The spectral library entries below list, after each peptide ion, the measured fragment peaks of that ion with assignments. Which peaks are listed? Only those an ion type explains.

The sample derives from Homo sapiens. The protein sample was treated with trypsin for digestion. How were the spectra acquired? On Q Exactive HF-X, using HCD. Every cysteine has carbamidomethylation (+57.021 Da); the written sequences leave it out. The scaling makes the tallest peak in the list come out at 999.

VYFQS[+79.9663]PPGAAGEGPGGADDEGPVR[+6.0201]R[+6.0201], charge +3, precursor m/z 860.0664
1158.511 | 34 "y23++"
1109.540 | 217 "y23-H3PO4++"
1076.476 | 36 "y22-NH3++"
1036.003 | 184 "y22-H3PO4++"
1020.949 | 40 "y21++"
971.974 | 373 "y21-H3PO4++"
937.464 | 999 "y20++"
928.455 | 86 "y20-H2O++"
888.936 | 393 "y19++"
840.415 | 179 "y18++"
811.893 | 69 "y17++"
801.385 | 65 "b7-H3PO4"
776.383 | 139 "y16++"
740.861 | 146 "y15++"
725.446 | 124 "y6"
647.831 | 119 "y13++"
607.291 | 56 "b5-H3PO4"
596.404 | 44 "y5"
420.740 | 40 "y7++"
410.204 | 58 "b3"
363.225 | 78 "y6++"
298.704 | 33 "y5++"
276.134 | 88 "int FQ"
263.139 | 287 "b2"
235.144 | 312 "a2"
Chance of being right: 99%

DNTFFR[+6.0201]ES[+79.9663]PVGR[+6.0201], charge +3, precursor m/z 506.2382
644.324 | 156 "y10++"
632.346 | 114 "y6-H3PO4"
595.330 | 600 "y10-H3PO4++"
593.795 | 231 "y9++"
544.807 | 687 "y9-H3PO4++"
520.259 | 448 "y8++"
503.307 | 51 "y5-H3PO4"
471.271 | 999 "y8-H3PO4++"
446.727 | 69 "y7++"
434.282 | 607 "y4"
397.738 | 151 "y7-H3PO4++"
337.228 | 118 "y3"
331.126 | 73 "b3"
314.097 | 38 "b3-NH3"
313.115 | 126 "b3-H2O"
238.161 | 222 "y2"
230.078 | 285 "b2"
221.131 | 135 "y2-NH3"
217.644 | 69 "y4++"
213.051 | 171 "b2-NH3"
212.066 | 102 "b2-H2O"
202.082 | 94 "a2"
Chance of being right: 99%

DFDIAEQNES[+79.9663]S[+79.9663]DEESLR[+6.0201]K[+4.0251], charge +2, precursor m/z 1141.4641
1693.729 | 173 "y14-H3PO4"
1622.697 | 72 "y13-H3PO4"
1365.587 | 167 "y11-H3PO4"
1122.511 | 85 "y9-H3PO4"
1092.471 | 557 "p-H3PO4++"
1062.439 | 113 "b9"
1034.968 | 379 "y17-H3PO4++"
961.425 | 73 "y16-H3PO4++"
903.916 | 140 "y15-H3PO4++"
847.371 | 132 "y14-H3PO4++"
771.466 | 245 "y6"
691.294 | 178 "b6"
642.415 | 94 "y5"
562.251 | 217 "b5"
513.377 | 253 "y4"
491.215 | 203 "b4"
463.219 | 130 "a4"
426.341 | 68 "y3"
378.130 | 999 "b3"
313.259 | 105 "y2"
263.103 | 181 "b2"
235.109 | 157 "a2"
201.124 | 92 "int SL"
201.087 | 66 "int AE"
Chance of being right: 99%

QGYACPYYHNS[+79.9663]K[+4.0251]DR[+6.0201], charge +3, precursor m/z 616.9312
1269.546 | 82 "y9"
1171.592 | 259 "y9-H3PO4"
1074.535 | 76 "y8-H3PO4"
1009.458 | 107 "y7"
985.389 | 133 "b8-H2O"
911.475 | 300 "y7-H3PO4"
846.385 | 98 "y6"
822.327 | 164 "b7-H2O"
811.875 | 71 "y13-H3PO4++"
783.364 | 112 "y12-H3PO4++"
748.408 | 414 "y6-H3PO4"
709.325 | 82 "y5"
701.836 | 144 "y11-H3PO4++"
666.314 | 333 "y10-H3PO4++"
635.287 | 440 "y9++"
611.352 | 451 "y5-H3PO4"
610.928 | 167 "p-H2O+++"
586.298 | 999 "y9-H3PO4++"
578.267 | 557 "y4-NH3"
562.212 | 150 "b5-H2O"
537.775 | 187 "y8-H3PO4++"
505.231 | 106 "y7++"
497.307 | 108 "y4-H3PO4"
456.242 | 151 "y7-H3PO4++"
428.286 | 95 "y3"
424.189 | 77 "int PYY"
423.698 | 78 "y6++"
421.156 | 101 "int CPY"
420.190 | 83 "b4"
403.162 | 257 "b4-NH3"
374.709 | 169 "y6-H3PO4++"
332.123 | 531 "b3-NH3"
261.125 | 168 "int PY"
233.128 | 237 "int PY-CO"
232.075 | 73 "int AC"
Chance of being right: 99%

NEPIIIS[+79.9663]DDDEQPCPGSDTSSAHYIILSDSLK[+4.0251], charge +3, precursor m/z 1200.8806
2152.048 | 239 "y20"
1894.983 | 455 "y18"
1653.866 | 89 "y15"
1630.280 | 128 "y30-H3PO4++"
1538.844 | 151 "y14"
1525.217 | 269 "y28-H3PO4++"
1468.679 | 416 "y27-H3PO4++"
1461.140 | 144 "y26++"
1437.790 | 87 "y13"
1350.766 | 100 "y12"
1320.113 | 106 "y24++"
1196.577 | 82 "y22-NH3++"
1192.700 | 172 "y10"
1132.056 | 238 "y21-NH3++"
1131.568 | 94 "y21-H2O++"
1076.531 | 999 "y20++"
1067.520 | 101 "y20-H2O++"
1055.631 | 176 "y9"
1028.012 | 101 "y19++"
947.991 | 974 "y18++"
892.565 | 186 "y8"
779.484 | 232 "y7"
769.928 | 101 "y14++"
680.399 | 83 "b6"
666.398 | 264 "y6"
567.314 | 307 "b5"
553.313 | 230 "y5"
550.290 | 77 "b5-NH3"
539.322 | 75 "a5"
454.230 | 291 "b4"
437.310 | 90 "int PIII"
437.204 | 161 "b4-NH3"
426.236 | 82 "a4"
351.254 | 220 "y3"
341.145 | 391 "b3"
324.228 | 433 "int PII"
258.089 | 150 "int PC"
244.093 | 346 "b2"
230.096 | 100 "int PC-CO"
226.083 | 143 "b2-H2O"
216.098 | 214 "a2"
211.144 | 523 "int PI"
Chance of being right: 99%